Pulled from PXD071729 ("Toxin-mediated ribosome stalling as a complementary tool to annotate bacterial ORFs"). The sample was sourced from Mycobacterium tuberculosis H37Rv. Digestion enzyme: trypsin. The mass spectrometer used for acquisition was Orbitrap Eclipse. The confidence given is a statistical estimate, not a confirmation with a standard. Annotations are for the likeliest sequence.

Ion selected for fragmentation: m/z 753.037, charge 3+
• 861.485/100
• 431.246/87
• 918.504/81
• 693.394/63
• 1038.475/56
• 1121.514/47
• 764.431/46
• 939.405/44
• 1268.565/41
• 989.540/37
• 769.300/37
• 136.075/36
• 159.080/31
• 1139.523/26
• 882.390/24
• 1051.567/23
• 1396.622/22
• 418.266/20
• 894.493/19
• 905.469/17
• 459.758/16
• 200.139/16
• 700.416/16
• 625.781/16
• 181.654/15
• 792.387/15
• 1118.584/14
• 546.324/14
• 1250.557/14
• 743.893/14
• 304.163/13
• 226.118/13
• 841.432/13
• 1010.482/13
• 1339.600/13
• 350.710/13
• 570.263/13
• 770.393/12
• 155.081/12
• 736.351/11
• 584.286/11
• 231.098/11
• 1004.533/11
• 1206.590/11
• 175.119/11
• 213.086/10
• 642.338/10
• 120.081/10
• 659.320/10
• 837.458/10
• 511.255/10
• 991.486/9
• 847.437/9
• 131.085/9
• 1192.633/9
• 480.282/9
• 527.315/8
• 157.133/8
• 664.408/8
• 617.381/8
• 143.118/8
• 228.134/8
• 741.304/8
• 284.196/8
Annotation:
| m/z | ion |
|---|---|
| 120.08 | immonium F |
| 136.08 | immonium Y |
| 155.08 | internal GP |
| 213.09 | internal TE-H2O |
| 226.12 | internal AGP |
| 231.10 | internal TE |
| 418.27 | y4 |
| 431.25 | y8++ |
| 459.76 | y9++ |
| 546.32 | y5 |
| 570.26 | b10++ |
| 617.38 | internal PLHLGV |
| 625.78 | b11-H2O++ |
| 693.39 | y6 |
| 741.30 | a6 |
| 764.43 | y7 |
| 769.30 | b6 |
| 861.49 | y8 |
| 882.39 | b7 |
| 918.50 | y9 |
| 939.41 | b8 |
| 989.54 | y10 |
| 1010.48 | a9 |
| 1038.48 | b9 |
| 1118.58 | y11 |
| 1121.51 | b10-H2O |
| 1139.52 | b10 |
| 1250.56 | b11-H2O |
| 1268.57 | b11 |
| 1339.60 | b12 |
| 1396.62 | b13 |
Likeliest peptide: C(pyrocam)DYPLHLGVTEAGPAFQGTIK
Confidence: moderate
Could also be: none